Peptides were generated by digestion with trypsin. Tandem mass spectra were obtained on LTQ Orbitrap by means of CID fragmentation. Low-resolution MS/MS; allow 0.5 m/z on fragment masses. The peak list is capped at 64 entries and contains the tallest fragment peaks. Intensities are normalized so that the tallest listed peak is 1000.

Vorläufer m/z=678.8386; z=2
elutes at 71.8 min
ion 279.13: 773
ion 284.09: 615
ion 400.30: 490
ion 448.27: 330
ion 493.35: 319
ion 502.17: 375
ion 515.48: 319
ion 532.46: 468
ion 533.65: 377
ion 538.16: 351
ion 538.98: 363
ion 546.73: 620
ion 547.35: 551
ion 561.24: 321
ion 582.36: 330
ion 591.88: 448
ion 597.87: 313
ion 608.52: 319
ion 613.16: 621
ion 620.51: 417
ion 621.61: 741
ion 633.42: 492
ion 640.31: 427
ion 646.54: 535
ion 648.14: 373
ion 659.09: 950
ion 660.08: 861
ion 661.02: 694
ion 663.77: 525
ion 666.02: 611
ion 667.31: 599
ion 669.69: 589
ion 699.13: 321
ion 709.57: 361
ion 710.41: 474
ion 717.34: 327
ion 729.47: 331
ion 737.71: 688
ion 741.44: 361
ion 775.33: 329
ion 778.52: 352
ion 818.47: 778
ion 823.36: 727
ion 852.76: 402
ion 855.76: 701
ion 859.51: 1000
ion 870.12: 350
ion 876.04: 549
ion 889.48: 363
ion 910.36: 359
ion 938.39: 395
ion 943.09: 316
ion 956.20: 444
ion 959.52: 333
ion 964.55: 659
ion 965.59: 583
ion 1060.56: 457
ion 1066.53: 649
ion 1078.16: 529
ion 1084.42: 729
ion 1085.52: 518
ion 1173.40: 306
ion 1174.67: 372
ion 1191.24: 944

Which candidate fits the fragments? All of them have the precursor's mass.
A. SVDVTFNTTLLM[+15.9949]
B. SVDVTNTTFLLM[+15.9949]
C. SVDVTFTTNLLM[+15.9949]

Answer: B (SVDVTNTTFLLM[+15.9949]). Series b and y, matched ions: 8 for A, 12 for B and 7 for C.

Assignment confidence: high
Identified fragments: 279.13 y_2, 640.31 y_5, 741.44 y_6, 502.17 b_5, 717.34 b_7, 818.47 b_8, 669.69 precursor-H2O^2